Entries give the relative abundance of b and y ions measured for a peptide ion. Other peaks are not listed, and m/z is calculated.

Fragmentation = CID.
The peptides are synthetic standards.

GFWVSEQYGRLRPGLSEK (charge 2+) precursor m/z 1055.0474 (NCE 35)
630.346 235 y6
638.362 118 y11++
702.391 235 y12++
740.378 118 b12++
899.531 118 y8
917.473 118 b16++
953.003 59 y16++
981.995 999 b17++
1210.564 118 b10
1479.749 176 b12

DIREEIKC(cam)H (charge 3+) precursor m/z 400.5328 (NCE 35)
156.077 73 y1
222.605 18 y3++
279.147 999 y4++
316.107 127 y2
322.156 91 b5++
343.668 36 y5++
378.698 18 b6++
385.219 182 b3
444.202 200 y3
486.240 218 y7++
514.262 109 b4
522.761 55 b8++
542.782 18 y8++
557.286 36 y4
643.305 418 b5
756.389 36 b6

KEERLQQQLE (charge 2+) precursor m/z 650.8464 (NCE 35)
258.145 20 b2
261.145 50 y2
387.187 20 b3
389.203 20 y3
392.719 30 b6++
456.749 110 b7++
517.262 30 y4
543.289 70 b4
577.320 999 b9++
586.799 30 y9++
656.373 90 b5
758.404 10 y6
784.431 290 b6
912.490 230 b7
914.505 80 y7
1040.548 90 b8
1043.548 130 y8
1153.632 10 b9
1172.591 150 y9

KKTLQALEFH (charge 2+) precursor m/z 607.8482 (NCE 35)
257.197 110 b2
300.197 10 b5++
303.145 330 y2
358.245 10 b3
432.188 120 y3
456.779 40 b8++
471.329 80 b4
530.313 60 b9++
543.801 869 y9++
545.272 120 y4
599.388 999 b5
616.309 120 y5
670.425 80 b6
744.367 90 y6
783.509 190 b7
857.452 140 y7
912.551 559 b8
958.499 519 y8
1059.620 609 b9
1086.594 130 y9

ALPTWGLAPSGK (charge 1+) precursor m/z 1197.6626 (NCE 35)
383.229 20 b4
388.219 220 y4
459.256 220 y5
569.308 20 b5
572.340 70 y6
626.330 190 b6
629.362 220 y7
739.414 70 b7
810.451 350 b8
815.441 190 y8
916.489 20 y9
994.536 30 b10
1013.541 999 y10
1051.557 20 b11
1126.625 20 y11

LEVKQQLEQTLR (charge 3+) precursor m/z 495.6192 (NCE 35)
243.134 150 b2
342.202 20 b3
363.711 20 b6++
389.251 30 y3
420.253 60 b7++
484.774 90 b8++
517.309 120 y4
548.803 20 b9++
572.328 110 y9++
599.327 10 b10++
621.862 999 y10++
646.352 120 y5
686.383 130 y11++
726.414 40 b6
759.436 20 y6
839.499 10 b7